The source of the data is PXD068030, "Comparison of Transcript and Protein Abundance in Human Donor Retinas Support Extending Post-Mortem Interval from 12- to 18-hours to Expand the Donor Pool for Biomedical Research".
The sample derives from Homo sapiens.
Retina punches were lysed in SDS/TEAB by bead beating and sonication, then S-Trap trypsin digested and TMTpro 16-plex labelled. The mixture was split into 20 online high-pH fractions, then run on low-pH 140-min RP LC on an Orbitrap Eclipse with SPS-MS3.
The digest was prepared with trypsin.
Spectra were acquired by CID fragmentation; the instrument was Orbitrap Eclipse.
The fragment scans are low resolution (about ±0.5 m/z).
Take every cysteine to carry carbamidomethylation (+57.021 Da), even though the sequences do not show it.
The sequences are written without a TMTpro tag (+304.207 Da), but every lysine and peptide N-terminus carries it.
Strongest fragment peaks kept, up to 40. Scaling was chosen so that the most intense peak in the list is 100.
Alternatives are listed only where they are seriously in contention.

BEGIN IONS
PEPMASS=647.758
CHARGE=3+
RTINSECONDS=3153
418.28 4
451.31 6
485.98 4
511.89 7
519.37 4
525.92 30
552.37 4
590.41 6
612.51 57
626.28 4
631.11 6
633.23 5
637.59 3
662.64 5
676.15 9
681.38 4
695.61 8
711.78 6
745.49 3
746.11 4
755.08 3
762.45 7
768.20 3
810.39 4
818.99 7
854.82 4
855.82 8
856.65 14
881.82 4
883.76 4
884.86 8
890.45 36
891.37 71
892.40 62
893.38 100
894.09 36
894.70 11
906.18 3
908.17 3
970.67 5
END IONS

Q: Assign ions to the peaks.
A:
y5	891.37
b4(2+)	525.92
b7(2+)	695.61
y8(2+)	762.45
b6(2+)	631.11
y1	451.31
a3	590.41
y6(2+)	662.64
y2	552.37
b1	418.28
y3	681.38
b8(2+)	746.11
b2	519.37

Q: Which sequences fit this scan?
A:
#1 LTVKPIETK: secure

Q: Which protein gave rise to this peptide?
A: PSME3-interacting protein (PSME3IP1, Q9GZU8), residues 136 to 144.